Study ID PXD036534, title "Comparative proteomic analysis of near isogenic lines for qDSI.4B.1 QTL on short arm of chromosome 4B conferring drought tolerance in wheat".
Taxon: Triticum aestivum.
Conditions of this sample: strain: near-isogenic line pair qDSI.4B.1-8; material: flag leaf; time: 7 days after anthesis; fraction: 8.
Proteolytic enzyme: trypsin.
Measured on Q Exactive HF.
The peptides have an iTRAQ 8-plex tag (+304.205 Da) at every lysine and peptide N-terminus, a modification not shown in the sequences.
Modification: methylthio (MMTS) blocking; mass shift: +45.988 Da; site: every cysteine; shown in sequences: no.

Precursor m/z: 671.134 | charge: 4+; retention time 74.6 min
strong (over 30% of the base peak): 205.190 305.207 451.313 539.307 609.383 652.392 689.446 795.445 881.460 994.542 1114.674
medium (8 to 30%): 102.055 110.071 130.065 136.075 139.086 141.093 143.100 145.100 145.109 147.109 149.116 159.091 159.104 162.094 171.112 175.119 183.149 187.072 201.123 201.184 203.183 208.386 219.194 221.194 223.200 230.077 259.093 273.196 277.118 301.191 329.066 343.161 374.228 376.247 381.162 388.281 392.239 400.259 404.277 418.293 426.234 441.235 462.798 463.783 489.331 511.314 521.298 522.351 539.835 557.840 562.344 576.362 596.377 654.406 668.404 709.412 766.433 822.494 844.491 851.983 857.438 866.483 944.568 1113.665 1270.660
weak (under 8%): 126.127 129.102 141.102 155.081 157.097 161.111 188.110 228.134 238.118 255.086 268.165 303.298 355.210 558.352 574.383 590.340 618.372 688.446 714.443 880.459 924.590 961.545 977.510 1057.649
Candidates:
1) SFINDIFEKLAGESAK | 0.99
Chemical formula: C101[13C]21H197N28[15N]3O35; Theoretical neutral mass: 2680.5204 Da; Backbone bonds with an ion: 13 of 15; Residues whose order the peaks leave open: F7-E8, G12-E13
Fragment matches: y1 (451.313), y2 (522.351), y3 (609.383), y5 (795.445), y6 (866.483), y10++ (844.491), b1 (392.239), b2 (539.307), b3 (652.392), b4 (766.433), b5 (881.460), b6 (994.542), b8 (1270.660), b9++ (851.983), y7-H2O (961.545), b2-H2O (521.298), b6-NH3 (977.510), a2 (511.314), int IND (343.161), int FEK (709.412), int IFEK (822.494), E immonium (102.055)